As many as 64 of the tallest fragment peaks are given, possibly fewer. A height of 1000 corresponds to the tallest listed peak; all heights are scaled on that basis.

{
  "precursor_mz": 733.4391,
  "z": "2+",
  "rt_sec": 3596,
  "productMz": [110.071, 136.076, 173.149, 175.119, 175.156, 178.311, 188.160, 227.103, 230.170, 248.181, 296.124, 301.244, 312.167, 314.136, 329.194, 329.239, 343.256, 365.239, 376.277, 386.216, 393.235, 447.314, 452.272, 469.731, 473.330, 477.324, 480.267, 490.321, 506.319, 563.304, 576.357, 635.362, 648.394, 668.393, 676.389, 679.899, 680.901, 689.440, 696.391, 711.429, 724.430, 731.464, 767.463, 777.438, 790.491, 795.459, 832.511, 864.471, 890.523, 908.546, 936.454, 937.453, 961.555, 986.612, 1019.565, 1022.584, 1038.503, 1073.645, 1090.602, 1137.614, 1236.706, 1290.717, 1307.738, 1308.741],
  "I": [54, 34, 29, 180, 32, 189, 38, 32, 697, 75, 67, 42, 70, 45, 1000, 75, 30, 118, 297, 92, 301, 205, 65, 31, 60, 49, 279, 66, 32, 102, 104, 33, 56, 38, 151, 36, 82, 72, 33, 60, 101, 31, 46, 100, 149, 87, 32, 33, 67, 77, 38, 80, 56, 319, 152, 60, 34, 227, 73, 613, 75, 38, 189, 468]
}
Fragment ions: 376.277 y1 +K[TMT6plex], 447.314 y2 +A, 576.357 y3 +E, 689.440 y4 +L, 790.491 y5 +T, 986.612 y7 +PV, 1073.645 y8 +S, 393.235 b1 +[TMT6plex]-Y, 480.267 b2 +S, 676.389 b4 +PV, 777.438 b5 +T, 890.523 b6 +L, 1019.565 b7 +E, 1090.602 b8 +A, 365.239 a1, 452.272 a2, 648.394 a4, 724.430 parent-H2O^2, 136.076 imm(Y), 230.170 intact tag
Ranking: {"[TMT6plex]-YSPVTLEAK[TMT6plex]": 0.99}
Chemical formula: C62[13C]8H114N12[15N]2O19 | Error: +2.9 ppm | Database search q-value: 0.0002 | Residues the ladder does not order: P3-V4

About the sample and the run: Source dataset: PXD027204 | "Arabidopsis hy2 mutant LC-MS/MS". Sampled organism(s): Arabidopsis thaliana. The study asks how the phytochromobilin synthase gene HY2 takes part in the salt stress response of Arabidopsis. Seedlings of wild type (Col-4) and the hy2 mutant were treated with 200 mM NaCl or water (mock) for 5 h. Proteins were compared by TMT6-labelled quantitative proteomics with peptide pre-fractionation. Sample details: strain: Col-4; material: seedlings; genotype: wild type; medium: half-strength Murashige and Skoog, 1% sucrose, agar; fraction: 5. Digestion was done with trypsin. The measurements used Orbitrap Fusion Lumos as the mass spectrometer and HCD for fragmentation.